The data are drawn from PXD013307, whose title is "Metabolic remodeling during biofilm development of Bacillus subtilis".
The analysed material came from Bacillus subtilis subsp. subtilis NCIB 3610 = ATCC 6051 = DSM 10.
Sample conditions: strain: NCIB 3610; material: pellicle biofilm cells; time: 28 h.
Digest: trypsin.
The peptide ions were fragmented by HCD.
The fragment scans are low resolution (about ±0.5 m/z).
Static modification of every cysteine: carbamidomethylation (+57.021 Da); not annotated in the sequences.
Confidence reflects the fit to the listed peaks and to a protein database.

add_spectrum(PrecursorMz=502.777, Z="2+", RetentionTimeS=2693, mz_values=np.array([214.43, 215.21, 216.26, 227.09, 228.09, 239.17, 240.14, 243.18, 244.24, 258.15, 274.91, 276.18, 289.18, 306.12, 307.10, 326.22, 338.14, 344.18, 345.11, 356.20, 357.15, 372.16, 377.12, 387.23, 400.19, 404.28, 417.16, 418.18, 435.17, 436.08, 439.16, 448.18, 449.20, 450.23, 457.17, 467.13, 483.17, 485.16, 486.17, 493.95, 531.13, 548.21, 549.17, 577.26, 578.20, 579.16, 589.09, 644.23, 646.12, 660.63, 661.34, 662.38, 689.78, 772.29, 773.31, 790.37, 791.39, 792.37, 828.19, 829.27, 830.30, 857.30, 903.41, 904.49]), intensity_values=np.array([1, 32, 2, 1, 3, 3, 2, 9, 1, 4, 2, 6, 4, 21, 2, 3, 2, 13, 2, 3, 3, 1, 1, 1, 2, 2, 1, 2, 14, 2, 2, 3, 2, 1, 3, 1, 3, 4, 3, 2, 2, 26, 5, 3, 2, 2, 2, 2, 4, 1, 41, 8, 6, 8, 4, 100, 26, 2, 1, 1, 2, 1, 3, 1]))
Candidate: TLELLEMR
Match confidence: 99%
Other possibilities: none
Mods: none
Molecular formula: C43H77N11O14S
Calculated mass: 1003.5372 Da
From protein: Uncharacterized aromatic compound monooxygenase YhjG (yhjG, O07561)
Location: 52-59
Organism: Bacillus subtilis
Observed mass: 1003.539 Da
Fragment assignments:
790.37 → y6
661.34 → y5
215.21 → b2
548.21 → y4
791.39 → y6 iso1
306.12 → y2
435.17 → y3
344.18 → b3
772.29 → y6-H2O
662.38 → y5 iso1
549.17 → y4 iso1
289.18 → y2-NH3
457.17 → b4
903.41 → y7
326.22 → b3-H2O
436.08 → y3 iso1
904.49 → y7 iso1